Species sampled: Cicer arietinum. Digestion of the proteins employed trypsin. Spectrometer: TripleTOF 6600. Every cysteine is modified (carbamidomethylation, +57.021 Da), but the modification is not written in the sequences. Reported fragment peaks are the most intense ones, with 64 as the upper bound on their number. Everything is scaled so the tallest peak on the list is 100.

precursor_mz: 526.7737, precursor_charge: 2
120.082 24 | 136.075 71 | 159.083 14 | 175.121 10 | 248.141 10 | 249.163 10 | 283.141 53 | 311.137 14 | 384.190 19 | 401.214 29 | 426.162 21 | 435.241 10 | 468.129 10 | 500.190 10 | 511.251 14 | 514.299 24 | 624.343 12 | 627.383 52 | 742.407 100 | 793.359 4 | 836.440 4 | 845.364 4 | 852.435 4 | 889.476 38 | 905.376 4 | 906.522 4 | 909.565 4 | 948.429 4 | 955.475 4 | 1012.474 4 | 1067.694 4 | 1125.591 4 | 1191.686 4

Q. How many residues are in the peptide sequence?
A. Its length is 8 residues.

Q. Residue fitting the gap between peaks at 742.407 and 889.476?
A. With a residue mass of 147.068, phenylalanine (F) matches the gap of 147.069.

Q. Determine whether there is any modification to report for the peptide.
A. None.

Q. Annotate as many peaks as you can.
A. imm F (120.082), imm Y (136.075), y1+ (175.121), a2+ (283.141), b2+ (311.137), y3-NH3+ (384.190), y3+ (401.214), b3+ (426.162), y4+ (514.299), y5+ (627.383), y6+ (742.407), y7+ (889.476)

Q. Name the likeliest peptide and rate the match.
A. YFDLLPER
Probability correct: 99%

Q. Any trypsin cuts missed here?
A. The peptide contains none.

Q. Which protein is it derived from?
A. Probable aminotransferase TAT2 (LOC101515700, A0A1S2XCL0), residues 156 to 163.

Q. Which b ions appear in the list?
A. b2 and b3.

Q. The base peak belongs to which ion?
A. It is y6+ at m/z 742.407: the last 6 residues (DLLPER), charge 1+.